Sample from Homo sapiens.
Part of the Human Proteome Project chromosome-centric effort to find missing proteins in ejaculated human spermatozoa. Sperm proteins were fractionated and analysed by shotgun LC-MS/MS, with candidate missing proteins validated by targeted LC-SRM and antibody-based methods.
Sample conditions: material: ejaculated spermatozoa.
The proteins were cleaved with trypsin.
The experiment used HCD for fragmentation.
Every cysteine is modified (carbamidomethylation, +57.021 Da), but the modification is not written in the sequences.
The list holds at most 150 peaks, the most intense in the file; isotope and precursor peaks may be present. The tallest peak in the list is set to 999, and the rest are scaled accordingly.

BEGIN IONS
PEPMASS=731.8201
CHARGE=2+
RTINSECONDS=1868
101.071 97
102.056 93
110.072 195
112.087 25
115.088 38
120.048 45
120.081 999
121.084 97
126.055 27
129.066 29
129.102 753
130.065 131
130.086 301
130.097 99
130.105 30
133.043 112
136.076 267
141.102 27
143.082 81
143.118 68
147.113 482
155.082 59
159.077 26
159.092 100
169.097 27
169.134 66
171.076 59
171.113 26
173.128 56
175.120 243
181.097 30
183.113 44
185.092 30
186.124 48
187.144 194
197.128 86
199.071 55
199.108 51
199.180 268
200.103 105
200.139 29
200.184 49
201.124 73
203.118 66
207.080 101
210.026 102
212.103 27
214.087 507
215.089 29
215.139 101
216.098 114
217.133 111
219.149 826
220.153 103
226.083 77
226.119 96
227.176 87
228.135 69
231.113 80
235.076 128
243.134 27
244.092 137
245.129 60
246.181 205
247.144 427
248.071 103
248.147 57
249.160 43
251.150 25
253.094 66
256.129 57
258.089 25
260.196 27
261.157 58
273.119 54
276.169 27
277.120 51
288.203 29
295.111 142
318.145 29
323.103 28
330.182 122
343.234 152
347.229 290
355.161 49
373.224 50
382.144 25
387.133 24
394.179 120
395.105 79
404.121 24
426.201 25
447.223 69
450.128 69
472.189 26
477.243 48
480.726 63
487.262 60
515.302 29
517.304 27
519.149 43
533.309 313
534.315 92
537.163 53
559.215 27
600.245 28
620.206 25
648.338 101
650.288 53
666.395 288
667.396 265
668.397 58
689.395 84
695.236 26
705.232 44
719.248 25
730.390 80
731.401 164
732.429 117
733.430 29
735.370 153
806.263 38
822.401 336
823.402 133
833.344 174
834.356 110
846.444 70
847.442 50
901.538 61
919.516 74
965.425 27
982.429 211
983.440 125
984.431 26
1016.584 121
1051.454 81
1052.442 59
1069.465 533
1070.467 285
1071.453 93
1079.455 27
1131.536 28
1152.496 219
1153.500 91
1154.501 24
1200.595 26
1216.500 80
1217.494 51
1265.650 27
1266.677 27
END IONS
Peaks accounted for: 147.113 y1 +K, 246.181 y2 +V, 347.229 y3 +T, 533.309 y4 +W, 648.338 y5 +D, 735.370 y6 +S, 822.401 y7 +S, 982.429 y8 +C, 1069.465 y9 +S, 1216.500 y10 +M(+15.99), 247.144 b2 +VF, 394.179 b3 +M(+15.99), 129.102 y1-H2O, 130.086 y1-NH3, 515.302 y4-H2O, 1051.454 y9-H2O, 1052.442 y9-NH3, 1152.496 y10-CH4SO, 600.245 y10-NH3^2, 330.182 b3-CH4SO, 219.149 a2, 173.128 int(TV-CO), 183.113 int(TV-H2O), 201.124 int(TV), 207.080 int(M(+15.99)S-CO), 235.076 int(M(+15.99)S), 248.071 int(SC), 295.111 int(FM(+15.99)), 382.144 int(FM(+15.99)S), 395.105 int(M(+15.99)SC), 450.128 int(CSSD), 120.081 Imm-F, 133.043 Imm-C(cam), 159.092 Imm-W, 121.084 Imm-F M+1, 220.153 a2 M+1, 248.147 b2 M+1, 534.315 y4 M+1, 823.402 y7 M+1, 983.440 y8 M+1, 1070.467 y9 M+1, 1153.500 y10-CH4SO M+1, 1154.501 y10-CH4SO M+2, 1217.494 y10 M+1
Hits:
#1 VFM(+15.99)SCSSDWTVK: secure
Calculated mass: 1461.6268 Da
Intensity explained: 53%
Bonds covered: 10 of 11
Neutral mass: 1461.626 Da
Residues whose order the peaks leave open: V1-F2